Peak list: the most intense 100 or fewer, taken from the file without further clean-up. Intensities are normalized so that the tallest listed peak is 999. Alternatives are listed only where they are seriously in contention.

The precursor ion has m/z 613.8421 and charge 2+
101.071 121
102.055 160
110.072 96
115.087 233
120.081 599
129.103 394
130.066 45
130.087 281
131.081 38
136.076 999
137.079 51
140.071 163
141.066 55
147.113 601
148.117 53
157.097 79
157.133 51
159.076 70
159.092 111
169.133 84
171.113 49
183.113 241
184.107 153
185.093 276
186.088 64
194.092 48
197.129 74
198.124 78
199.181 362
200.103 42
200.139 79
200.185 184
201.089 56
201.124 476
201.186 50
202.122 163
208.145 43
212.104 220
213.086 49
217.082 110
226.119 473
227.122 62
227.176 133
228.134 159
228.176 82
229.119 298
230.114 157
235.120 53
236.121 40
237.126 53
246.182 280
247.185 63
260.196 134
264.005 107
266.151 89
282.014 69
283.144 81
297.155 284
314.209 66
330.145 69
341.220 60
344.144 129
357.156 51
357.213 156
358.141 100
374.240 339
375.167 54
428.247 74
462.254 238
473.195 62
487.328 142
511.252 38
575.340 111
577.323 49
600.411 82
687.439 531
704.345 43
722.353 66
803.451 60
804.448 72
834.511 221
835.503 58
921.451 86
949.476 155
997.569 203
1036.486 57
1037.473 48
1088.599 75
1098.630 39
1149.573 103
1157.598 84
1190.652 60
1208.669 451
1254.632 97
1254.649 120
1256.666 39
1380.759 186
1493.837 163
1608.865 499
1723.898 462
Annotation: 136.076 imm. Y | 147.113 y1+ | 120.081 imm. F | 687.439 y6+ | 129.103 y1-H2O+ | 374.240 y3+ | 130.087 y1-NH3+ | 834.511 y7+ | 212.104 b2-H2O+ | 997.569 y8+ | 202.122 a2+ | 230.114 b2+ | 357.213 y3-NH3+ | 949.476 b8-H2O+ | 487.328 y4+ | 260.196 y2+ | 101.071 a1+ | 600.411 y5+ | 722.353 b6-H2O+ | 314.209 int. SLI | 341.220 int. LIN | 375.167 b3-H2O+ | 148.117 y1+ isotope | 137.079 imm. Y isotope | 213.086 b2-NH3+ | 1098.630 y9+
Sequences that fit:
1. QTYFSLINIK: very strong
PTMs: none
Elemental formula: C58H91N13O16
Calculated monoisotopic mass: 1225.6707 Da
Explained intensity: 38%
Bond coverage: 9 of 9
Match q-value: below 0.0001
Protein's organism: Bacillus subtilis
Observed mass: 1225.670 Da

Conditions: This sample is of Bacillus subtilis subsp. subtilis str. 168 origin. The sample: strain: 168. Proteins were digested with trypsin. MS instrument: Q Exactive.